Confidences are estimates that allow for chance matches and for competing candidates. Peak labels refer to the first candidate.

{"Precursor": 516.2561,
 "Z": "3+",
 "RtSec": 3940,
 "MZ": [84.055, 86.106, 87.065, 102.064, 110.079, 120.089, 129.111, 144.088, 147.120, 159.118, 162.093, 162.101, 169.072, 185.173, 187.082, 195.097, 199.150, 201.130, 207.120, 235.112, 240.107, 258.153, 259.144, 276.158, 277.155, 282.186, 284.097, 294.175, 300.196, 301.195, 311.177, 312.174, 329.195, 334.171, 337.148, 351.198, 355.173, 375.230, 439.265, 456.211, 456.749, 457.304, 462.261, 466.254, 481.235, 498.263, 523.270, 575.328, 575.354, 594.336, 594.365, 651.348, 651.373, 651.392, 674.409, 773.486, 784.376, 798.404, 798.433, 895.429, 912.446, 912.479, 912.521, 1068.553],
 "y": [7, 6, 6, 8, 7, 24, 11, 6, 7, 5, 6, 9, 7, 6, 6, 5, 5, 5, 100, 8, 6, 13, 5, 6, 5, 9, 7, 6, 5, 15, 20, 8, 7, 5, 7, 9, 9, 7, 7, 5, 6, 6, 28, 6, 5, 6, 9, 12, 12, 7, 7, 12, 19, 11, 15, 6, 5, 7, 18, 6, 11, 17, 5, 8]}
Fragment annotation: y5 (594.336), y6 +G (651.373), y7 +F (798.433), y8 +N (912.479), y8++ (456.749), y10 +GV (1068.553), b2 +SF (235.112)
Sequences that fit:
#1 SFEDGVNFGHRPGK, very likely, 90%
PTMs: none
Elemental formula: C68H99N21O21
Calculated mass: 1545.7324 Da
Precursor mass error: +9.1 ppm
Explained intensity: 13%
Protein's organism: Helicobacter pylori
Precursor neutral mass: 1545.746 Da
Order not shown by the fragments: S1-F2, E3-D4, G5-V6, H10-K14

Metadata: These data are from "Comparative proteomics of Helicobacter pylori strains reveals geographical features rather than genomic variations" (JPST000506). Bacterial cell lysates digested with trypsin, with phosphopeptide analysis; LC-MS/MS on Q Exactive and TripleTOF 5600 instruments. The sample: organism: Helicobacter pylori. Digestion enzyme: trypsin.